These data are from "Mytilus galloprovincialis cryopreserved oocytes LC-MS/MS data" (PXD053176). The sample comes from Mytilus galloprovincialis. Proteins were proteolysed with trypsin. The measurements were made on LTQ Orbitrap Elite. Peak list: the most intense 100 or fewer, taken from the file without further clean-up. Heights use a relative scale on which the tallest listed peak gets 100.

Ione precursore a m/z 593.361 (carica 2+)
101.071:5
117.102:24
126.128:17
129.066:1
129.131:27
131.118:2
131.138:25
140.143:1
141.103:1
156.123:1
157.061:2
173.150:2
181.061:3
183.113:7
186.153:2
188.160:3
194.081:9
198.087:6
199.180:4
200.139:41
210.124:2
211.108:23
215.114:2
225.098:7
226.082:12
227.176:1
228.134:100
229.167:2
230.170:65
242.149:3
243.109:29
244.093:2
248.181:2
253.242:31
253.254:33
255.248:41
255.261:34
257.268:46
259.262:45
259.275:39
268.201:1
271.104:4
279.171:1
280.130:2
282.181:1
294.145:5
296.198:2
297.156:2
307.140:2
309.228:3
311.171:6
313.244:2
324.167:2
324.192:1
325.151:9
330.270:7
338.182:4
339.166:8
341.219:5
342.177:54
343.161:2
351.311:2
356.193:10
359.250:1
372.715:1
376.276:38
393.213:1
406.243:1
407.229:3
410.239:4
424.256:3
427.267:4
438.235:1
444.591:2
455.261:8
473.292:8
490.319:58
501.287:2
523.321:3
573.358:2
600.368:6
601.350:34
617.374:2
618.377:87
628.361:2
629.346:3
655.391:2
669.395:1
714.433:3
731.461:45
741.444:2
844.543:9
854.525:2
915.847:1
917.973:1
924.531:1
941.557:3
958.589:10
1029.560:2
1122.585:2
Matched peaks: 376.276 = y1 +K[+229.1629]; 490.319 = y2 +N; 618.377 = y3 +Q; 731.461 = y4 +I; 844.543 = y5 +L; 958.589 = y6 +N; 228.134 = b2 +VQ; 342.177 = b3 +N; 455.261 = b4 +L; 359.250 = y1-NH3; 473.292 = y2-NH3; 600.368 = y3-H2O; 601.350 = y3-NH3; 714.433 = y4-NH3; 941.557 = y6-NH3; 210.124 = b2-H2O; 211.108 = b2-NH3; 324.167 = b3-H2O; 325.151 = b3-NH3; 438.235 = b4-NH3; 200.139 = a2; 427.267 = a4; 199.180 = int. LI-CO; 215.114 = int. QN-CO; 227.176 = int. LI; 242.149 = int. IQ; 243.109 = int. QN; 341.219 = int. NLI; 356.193 = int. QNL; 101.071 = immonium Q; 230.170 = cleaved tag; 126.128 = reporter; 129.131 = reporter; 131.138 = reporter
Possible sequences:
* VQNLIQNK[+229.1629] (confidence 99%)
Modified residues: a TMT 6/10/11-plex tag on K8
Elemental formula: C49[13C]4H93N14[15N]O15
Calculated monoisotopic mass: 1184.7080 Da
Intensity explained: 62%
Bond coverage: 6 of 7
Taxon: Mytilus galloprovincialis
Residues whose order the peaks leave open: V1-Q2